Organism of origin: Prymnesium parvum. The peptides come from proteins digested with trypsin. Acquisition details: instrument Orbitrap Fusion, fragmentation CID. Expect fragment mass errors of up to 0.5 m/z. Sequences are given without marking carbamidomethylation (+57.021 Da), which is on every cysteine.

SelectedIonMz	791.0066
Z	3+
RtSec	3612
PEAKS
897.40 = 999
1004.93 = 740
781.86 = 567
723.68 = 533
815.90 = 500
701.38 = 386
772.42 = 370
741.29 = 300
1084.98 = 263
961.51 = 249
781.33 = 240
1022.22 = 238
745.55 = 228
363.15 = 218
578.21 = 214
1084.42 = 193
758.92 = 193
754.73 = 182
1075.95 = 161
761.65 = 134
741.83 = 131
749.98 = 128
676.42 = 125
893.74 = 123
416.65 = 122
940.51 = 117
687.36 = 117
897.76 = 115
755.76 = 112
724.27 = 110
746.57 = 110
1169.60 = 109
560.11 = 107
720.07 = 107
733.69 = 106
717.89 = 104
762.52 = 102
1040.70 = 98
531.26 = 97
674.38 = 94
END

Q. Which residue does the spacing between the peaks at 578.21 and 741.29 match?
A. The interval measures 163.08 and matches tyrosine (Y), residue mass 163.06.

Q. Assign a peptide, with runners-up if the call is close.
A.
- AMCSQYNDNPEAASRPFDAAR, 99%

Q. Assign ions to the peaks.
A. 676.42 = y6 | 531.26 = y10^2 | 701.38 = y13^2 | 758.92 = y14^2 | 815.90 = y15^2 | 897.76 = y16^2 | 1004.93 = y18^2 | 1084.98 = y19^2 | 723.68 = y19^3 | 363.15 = b3 | 578.21 = b5 | 741.29 = b6 | 1084.42 = b9 | 749.98 = y14-H2O^2 | 724.27 = b6-NH3 | 717.89 = b13-H2O^2 or y19-H2O^3 | 961.51 = y17^2 or b17-H2O^2